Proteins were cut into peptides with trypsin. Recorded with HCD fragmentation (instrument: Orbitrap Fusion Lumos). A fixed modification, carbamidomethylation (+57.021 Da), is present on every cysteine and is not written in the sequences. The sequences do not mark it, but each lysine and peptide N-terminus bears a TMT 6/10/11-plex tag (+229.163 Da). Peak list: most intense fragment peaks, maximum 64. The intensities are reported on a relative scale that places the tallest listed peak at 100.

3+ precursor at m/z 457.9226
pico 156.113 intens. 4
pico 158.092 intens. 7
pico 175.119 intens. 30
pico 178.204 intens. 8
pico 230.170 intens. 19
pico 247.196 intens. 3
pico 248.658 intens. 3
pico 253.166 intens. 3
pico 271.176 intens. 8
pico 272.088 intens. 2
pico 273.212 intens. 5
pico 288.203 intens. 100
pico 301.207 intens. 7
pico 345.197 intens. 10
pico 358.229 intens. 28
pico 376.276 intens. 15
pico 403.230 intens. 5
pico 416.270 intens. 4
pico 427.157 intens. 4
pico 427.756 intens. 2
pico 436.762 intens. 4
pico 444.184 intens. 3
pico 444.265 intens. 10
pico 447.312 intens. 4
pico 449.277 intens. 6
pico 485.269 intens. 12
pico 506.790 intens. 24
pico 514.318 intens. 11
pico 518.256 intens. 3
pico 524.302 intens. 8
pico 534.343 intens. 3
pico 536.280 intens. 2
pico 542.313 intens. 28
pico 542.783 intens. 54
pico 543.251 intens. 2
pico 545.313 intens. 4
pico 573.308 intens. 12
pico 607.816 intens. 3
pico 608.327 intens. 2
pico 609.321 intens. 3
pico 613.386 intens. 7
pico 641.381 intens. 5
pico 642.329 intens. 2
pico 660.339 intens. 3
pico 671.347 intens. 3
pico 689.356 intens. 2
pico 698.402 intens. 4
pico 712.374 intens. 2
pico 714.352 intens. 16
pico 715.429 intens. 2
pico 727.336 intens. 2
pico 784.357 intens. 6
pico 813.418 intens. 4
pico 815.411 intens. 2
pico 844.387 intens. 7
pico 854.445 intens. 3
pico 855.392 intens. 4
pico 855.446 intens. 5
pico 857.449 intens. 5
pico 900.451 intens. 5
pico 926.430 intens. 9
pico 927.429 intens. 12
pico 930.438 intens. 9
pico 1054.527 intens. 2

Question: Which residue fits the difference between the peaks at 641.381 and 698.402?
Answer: The spacing comes out at 57.021. That corresponds to glycine (G), residue mass 57.021.

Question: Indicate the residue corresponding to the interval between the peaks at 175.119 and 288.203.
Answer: The step is 113.084; leucine or isoleucine (L/I) has residue mass 113.084 and matches it.

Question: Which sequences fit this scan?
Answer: AGPSVGRDDIR
Estimated confidence: 99%

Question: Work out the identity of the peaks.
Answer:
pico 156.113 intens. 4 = ?
pico 158.092 intens. 7 = y1-NH3+
pico 175.119 intens. 30 = y1+
pico 178.204 intens. 8 = ?
pico 230.170 intens. 19 = intact tag
pico 247.196 intens. 3 = ?
pico 248.658 intens. 3 = ?
pico 253.166 intens. 3 = ?
pico 271.176 intens. 8 = y2-NH3+
pico 272.088 intens. 2 = ?
pico 273.212 intens. 5 = a1+
pico 288.203 intens. 100 = y2+
pico 301.207 intens. 7 = b1+
pico 345.197 intens. 10 = ?
pico 358.229 intens. 28 = b2+
pico 376.276 intens. 15 = ?
pico 403.230 intens. 5 = y3+
pico 416.270 intens. 4 = ?
pico 427.157 intens. 4 = ?
pico 427.756 intens. 2 = b7++
pico 436.762 intens. 4 = ?
pico 444.184 intens. 3 = int. GRDD
pico 444.265 intens. 10 = ?
pico 447.312 intens. 4 = ?
pico 449.277 intens. 6 = ?
pico 485.269 intens. 12 = b8++
pico 506.790 intens. 24 = ?
pico 514.318 intens. 11 = a4+
pico 518.256 intens. 3 = y4+
pico 524.302 intens. 8 = b4-H2O+
pico 534.343 intens. 3 = ?
pico 536.280 intens. 2 = y10++
pico 542.313 intens. 28 = b4+
pico 542.783 intens. 54 = b9++
pico 543.251 intens. 2 = ?
pico 545.313 intens. 4 = ?
pico 573.308 intens. 12 = ?
pico 607.816 intens. 3 = ?
pico 608.327 intens. 2 = ?
pico 609.321 intens. 3 = ?
pico 613.386 intens. 7 = a5+
pico 641.381 intens. 5 = b5+
pico 642.329 intens. 2 = ?
pico 660.339 intens. 3 = ?
pico 671.347 intens. 3 = ?
pico 689.356 intens. 2 = ?
pico 698.402 intens. 4 = b6+
pico 712.374 intens. 2 = ?
pico 714.352 intens. 16 = y6-NH3+
pico 715.429 intens. 2 = ?
pico 727.336 intens. 2 = ?
pico 784.357 intens. 6 = ?
pico 813.418 intens. 4 = y7-NH3+
pico 815.411 intens. 2 = ?
pico 844.387 intens. 7 = ?
pico 854.445 intens. 3 = ?
pico 855.392 intens. 4 = ?
pico 855.446 intens. 5 = ?
pico 857.449 intens. 5 = ?
pico 900.451 intens. 5 = y8-NH3+
pico 926.430 intens. 9 = ?
pico 927.429 intens. 12 = ?
pico 930.438 intens. 9 = ?
pico 1054.527 intens. 2 = y10-NH3+

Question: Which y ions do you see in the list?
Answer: y1, y2, y3, y4 and y10.

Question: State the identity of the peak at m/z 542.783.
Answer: The signal at m/z 542.783 is annotated b9++: the first 9 residues (AGPSVGRDD), charge 2+.

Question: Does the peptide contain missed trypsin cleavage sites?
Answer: The missed-cleavage count is 1, with no cut after R7.

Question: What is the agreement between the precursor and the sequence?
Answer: Calculated m/z: 457.9229; error: -0.7 ppm.